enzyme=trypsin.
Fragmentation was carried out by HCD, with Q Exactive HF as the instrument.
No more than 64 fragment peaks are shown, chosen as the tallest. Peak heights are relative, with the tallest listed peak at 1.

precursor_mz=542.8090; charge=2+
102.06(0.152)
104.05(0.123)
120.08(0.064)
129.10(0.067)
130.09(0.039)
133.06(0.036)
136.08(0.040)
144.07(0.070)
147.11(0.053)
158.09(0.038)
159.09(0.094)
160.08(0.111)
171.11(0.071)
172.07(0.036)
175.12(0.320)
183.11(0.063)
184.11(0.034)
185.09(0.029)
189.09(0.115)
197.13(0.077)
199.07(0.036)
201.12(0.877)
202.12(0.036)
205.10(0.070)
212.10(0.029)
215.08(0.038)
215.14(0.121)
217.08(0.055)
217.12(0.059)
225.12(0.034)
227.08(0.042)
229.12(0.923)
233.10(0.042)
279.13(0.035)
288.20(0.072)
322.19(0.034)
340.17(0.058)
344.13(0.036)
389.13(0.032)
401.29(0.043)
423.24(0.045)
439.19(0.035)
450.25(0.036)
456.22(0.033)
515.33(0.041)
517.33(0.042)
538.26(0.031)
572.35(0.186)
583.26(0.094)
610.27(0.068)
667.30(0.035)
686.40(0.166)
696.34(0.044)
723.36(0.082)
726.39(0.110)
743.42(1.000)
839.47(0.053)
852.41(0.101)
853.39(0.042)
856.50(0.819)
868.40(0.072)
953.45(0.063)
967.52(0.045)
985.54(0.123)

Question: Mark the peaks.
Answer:
| m/z | ion |
|---|---|
| 175.12 | y1 |
| 288.20 | y2 |
| 401.29 | y3 |
| 515.33 | y4 |
| 572.35 | y5 |
| 686.40 | y6 |
| 743.42 | y7 |
| 856.50 | y8 |
| 985.54 | y9 |
| 229.12 | b2 |
| 158.09 | y1-NH3 |
| 726.39 | y7-NH3 |
| 839.47 | y8-NH3 |
| 667.30 | b7-NH3 |
| 201.12 | a2 |
| 171.11 | int IG |
| 172.07 | int GN |
| 102.06 | immonium E |

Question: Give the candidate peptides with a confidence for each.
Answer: VEIGNGNILR
Estimated confidence: 99%

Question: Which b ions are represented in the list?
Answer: b2.

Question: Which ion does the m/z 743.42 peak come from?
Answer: That's y7 at m/z 743.42, in other words the last 7 residues (GNGNILR), charge 1+.